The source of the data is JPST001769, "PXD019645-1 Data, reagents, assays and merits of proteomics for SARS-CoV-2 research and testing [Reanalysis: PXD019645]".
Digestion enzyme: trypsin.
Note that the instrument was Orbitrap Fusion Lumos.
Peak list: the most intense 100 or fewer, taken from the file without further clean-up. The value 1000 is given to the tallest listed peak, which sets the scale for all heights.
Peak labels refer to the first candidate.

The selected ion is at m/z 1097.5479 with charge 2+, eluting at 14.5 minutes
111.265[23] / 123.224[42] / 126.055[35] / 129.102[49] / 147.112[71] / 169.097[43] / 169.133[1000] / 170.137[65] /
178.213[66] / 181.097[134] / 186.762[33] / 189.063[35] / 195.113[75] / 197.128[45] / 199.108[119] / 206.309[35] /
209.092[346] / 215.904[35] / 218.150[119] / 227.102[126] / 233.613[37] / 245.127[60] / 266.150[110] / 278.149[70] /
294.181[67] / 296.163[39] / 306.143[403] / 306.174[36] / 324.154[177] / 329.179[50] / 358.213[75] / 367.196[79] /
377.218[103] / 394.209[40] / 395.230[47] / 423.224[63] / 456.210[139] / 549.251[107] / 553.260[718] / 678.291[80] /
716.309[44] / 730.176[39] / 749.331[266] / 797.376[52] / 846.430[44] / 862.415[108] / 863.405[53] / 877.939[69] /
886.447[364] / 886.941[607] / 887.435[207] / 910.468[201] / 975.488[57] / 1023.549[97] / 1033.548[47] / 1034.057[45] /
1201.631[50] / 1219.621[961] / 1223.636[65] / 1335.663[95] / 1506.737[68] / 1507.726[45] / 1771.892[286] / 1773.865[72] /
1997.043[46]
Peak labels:
147.112 y1 +K
218.150 y2 +A
549.251 y5 +SDE
678.291 y6 +E
749.331 y7 +A
862.415 y8 +L
1506.737 y14
1771.892 y17 +PPA
886.447 y17^2
227.102 b2 +EP
324.154 b3 +P
423.224 b4 +V
975.488 b10
1219.621 b12 +PF
129.102 y1-H2O
329.179 y3-H2O
1201.631 y11-H2O
877.939 y17-NH3^2
209.092 b2-H2O
306.143 b3-H2O
199.108 a2
296.163 a3
395.230 a4
169.097 int PA
169.133 int PV-CO
195.113 int PP
197.128 int PV
245.127 int PF
266.150 int PPA
294.181 int PPV
358.213 int PFL
367.196 int PPAT
456.210 int PATAD
553.260 int PPATAD
170.137 int PV-CO iso1
886.941 y17^2 iso1
Plausible peptides:
1. EPPVPPATADPFLLAESDEAK [0.99]
Calculated mass: 2193.0841 Da
Precursor error: -1.3 ppm
Cleavages seen: 12 of 20
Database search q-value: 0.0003
Measured neutral mass: 2193.081 Da
Order taken from the database: E1-P2, P5-A7, T8-D10, P11-F12, S17-E19